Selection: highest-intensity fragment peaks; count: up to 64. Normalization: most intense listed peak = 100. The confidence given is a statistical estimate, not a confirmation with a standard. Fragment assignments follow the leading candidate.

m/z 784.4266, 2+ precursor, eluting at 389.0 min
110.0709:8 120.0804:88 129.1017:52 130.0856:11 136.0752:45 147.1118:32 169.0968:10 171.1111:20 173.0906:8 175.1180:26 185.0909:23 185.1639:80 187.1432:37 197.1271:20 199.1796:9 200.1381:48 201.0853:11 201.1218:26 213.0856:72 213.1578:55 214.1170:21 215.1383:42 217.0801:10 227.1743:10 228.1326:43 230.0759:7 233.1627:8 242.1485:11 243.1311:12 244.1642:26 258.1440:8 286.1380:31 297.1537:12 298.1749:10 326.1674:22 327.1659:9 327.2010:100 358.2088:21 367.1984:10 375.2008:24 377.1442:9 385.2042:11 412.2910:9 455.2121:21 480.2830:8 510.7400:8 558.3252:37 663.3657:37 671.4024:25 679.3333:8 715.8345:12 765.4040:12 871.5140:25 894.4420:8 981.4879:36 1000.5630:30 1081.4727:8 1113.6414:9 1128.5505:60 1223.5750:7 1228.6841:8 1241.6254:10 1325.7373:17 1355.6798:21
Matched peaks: 147.1118 [y1 +K] | 480.2830 [y4 +SFV] | 765.4040 [y7 +GLD] | 894.4420 [y8 +E] | 981.4879 [y9 +S] | 1128.5505 [y10 +F] | 1241.6254 [y11 +L] | 1355.6798 [y12 +N] | 213.1578 [b2 +LV] | 327.2010 [b3 +N] | 129.1017 [y1-H2O] | 130.0856 [y1-NH3] | 185.1639 [a2] | 286.1380 [int. GLD] | 375.2008 [int. NLF] | 120.0804 [F immonium]
Suggested sequence: LVNLFSEGLDSFVK
Assignment confidence: 90%
Runners-up: none found
Mods: none
Formula: C73H114N16O22
Calculated monoisotopic mass: 1566.8294 Da
Mass error: +5.9 ppm
Share of listed intensity explained: 40%
Cleavages seen: 8 of 13
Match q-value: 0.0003
Protein match: AB hydrolase-1 domain-containing protein (TRIADDRAFT_56446, B3RY59)

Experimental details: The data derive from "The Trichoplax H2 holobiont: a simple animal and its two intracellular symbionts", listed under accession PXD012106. The sample under study is from Trichoplax sp. H2. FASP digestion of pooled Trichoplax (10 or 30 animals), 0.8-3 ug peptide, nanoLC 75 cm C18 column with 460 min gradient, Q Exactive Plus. Sample details: material: whole animals. Enzymatic digestion was performed using trypsin. Note that fragmentation was by HCD.